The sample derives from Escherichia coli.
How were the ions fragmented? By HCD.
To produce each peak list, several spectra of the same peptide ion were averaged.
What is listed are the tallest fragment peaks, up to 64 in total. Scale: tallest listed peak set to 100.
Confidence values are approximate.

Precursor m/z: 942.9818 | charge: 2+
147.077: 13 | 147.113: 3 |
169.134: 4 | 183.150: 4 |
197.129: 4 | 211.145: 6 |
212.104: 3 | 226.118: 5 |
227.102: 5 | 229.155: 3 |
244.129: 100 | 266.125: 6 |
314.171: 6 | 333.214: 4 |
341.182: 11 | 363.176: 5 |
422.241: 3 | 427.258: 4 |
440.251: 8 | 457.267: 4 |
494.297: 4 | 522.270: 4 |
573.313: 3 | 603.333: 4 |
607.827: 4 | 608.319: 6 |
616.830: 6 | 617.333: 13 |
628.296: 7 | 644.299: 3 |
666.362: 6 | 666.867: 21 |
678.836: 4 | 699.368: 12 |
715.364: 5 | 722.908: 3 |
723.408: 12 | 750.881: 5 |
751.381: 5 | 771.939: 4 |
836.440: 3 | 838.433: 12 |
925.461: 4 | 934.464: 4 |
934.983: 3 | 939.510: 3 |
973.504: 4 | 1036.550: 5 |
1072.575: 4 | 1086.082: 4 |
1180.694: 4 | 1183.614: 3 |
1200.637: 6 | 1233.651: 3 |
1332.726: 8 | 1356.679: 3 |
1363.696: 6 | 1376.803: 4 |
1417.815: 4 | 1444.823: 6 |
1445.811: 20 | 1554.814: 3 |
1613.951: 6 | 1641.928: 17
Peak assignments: 973.50 is y8; 1072.58 is y9 +V; 1200.64 is y10 +Q; 1363.70 is y11 +Y; 750.88 is y12^2 +H; 522.27 is b5; 1183.61 is y10-NH3; 244.13 is a3; 934.46 is precursor-NH3^2; 751.38 is y12^2 13C
Rank 1: VDGIHYQVDINNLTQR
Conf.: probable, 90%
Modified residues: none; Chemical formula: C81H129N25O27; Monoisotopic mass: 1883.9490 Da; Backbone bonds with an ion: 5 of 15